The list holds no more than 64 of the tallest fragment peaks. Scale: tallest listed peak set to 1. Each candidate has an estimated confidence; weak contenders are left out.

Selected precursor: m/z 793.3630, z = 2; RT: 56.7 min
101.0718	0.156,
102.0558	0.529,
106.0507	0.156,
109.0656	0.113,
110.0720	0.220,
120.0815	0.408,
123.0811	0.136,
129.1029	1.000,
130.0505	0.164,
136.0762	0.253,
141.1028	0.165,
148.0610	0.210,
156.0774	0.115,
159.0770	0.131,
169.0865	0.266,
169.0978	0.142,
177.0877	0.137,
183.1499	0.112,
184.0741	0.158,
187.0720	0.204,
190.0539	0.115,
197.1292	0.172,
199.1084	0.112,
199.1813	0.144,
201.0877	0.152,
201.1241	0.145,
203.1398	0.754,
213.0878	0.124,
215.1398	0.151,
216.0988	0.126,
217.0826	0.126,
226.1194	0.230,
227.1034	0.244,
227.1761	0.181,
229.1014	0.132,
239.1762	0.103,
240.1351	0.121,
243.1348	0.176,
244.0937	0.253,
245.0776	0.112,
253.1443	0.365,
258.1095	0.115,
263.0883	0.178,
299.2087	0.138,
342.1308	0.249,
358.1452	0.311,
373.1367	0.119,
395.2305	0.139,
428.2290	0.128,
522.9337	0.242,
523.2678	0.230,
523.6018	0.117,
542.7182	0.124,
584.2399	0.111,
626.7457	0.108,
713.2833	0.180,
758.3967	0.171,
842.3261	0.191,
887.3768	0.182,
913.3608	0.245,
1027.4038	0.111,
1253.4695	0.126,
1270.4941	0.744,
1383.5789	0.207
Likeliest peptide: PMEPEEEANGGEILA (very high)
Calculated mass: 1584.6978 Da; Precursor mass error: +8.6 ppm; Backbone bonds with an ion: 9 of 14; Source protein: Proenkephalin-A (Penk, P22005); Protein's organism: Mus musculus; Measured neutral mass: 1584.711 Da; Residues the ladder does not order: P1-M2, P4-E5, G10-E12, L14-A15
Ion assignments: 102.0558: immonium E; 203.1398: y(2); 229.1014: b(2); 244.0937: GGE internal; 358.1452: b(3); 584.2399: b(5); 713.2833: b(6); 842.3261: b(7); 913.3608: b(8); 1027.4038: b(9); 1253.4695: b(12)-NH3; 1270.4941: b(12); 1383.5789: b(13)

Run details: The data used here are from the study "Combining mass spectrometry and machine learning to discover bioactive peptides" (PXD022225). Sample origin: Mus musculus. The workflow contained no protease digestion step. How were the ions fragmented? By HCD.